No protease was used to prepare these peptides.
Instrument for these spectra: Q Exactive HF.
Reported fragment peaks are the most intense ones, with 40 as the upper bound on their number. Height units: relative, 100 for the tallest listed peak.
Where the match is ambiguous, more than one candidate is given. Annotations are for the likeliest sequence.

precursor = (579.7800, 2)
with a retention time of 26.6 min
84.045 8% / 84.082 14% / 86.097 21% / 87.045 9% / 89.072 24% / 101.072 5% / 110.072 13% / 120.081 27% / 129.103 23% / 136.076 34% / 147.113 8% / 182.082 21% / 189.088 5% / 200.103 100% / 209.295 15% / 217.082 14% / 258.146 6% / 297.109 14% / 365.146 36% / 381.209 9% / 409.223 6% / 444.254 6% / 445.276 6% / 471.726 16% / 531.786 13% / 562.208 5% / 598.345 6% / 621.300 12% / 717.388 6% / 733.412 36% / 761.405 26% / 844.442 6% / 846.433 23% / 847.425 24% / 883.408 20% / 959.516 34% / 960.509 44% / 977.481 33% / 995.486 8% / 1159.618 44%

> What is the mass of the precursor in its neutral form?
1157.545 Da, obtained as 2 × (m/z − 1.00728).

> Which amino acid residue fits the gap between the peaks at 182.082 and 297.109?
Observed difference: 115.027. Matching residue: aspartate (D). Residue mass: 115.027.

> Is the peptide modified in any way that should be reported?
No.

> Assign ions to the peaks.
y1 182.082; y2 297.109; b5 598.345; b6 761.405; b6^2+ 381.209; b8 977.481; b7-H2O 844.442; a6 733.412; imm. Q-NH3 84.045; imm. K-NH3 84.082; imm. Q 101.072; imm. Y 136.076

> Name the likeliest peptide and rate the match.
{"RQKNAYTDY": "99%"}
Probable second peptide in the scan: AQIENSAAVQK/2 at m/z 579.81, with y1 147.113; b2 200.103; y4 445.276; y7 717.388; y8 846.433; y9 959.516